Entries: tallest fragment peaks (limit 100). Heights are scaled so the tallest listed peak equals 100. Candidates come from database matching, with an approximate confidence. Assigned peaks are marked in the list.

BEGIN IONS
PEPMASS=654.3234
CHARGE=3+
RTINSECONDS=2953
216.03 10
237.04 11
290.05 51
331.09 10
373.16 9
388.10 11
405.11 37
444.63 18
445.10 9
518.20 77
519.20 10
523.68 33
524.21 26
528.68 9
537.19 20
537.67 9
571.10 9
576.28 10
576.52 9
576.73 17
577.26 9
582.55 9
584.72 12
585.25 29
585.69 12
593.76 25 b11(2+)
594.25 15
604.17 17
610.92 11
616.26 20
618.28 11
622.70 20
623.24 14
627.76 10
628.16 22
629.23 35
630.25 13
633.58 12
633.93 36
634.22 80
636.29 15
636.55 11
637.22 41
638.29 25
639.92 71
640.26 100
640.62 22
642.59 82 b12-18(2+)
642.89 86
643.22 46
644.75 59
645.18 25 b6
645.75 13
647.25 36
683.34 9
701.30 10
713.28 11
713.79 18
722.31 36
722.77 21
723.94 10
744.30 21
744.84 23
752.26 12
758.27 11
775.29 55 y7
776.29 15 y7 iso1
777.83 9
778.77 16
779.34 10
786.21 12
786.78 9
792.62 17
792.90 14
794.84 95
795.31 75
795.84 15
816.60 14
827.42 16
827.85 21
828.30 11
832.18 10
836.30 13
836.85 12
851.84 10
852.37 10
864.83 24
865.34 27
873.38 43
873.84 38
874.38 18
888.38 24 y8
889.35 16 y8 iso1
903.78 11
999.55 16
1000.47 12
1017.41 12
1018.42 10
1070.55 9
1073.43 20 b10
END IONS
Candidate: ADFPVDEELGLDLGDLSR (0.90)
Formula: C85H133N21O32; Monoisotopic mass: 1959.9426 Da; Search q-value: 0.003; From protein: Protein disulfide-isomerase A2 (PDIA2, Q13087); Protein positions: 232-249; Stretches of unproven order: A1-D6, E7-G10, D12-R18

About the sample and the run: organism=Homo sapiens. Experimental condition: material: dental pulp. Protein cleavage by trypsin. Mass spectrometer LTQ Orbitrap Elite, fragmentation CID. Fragment m/z values are accurate only to about 0.5.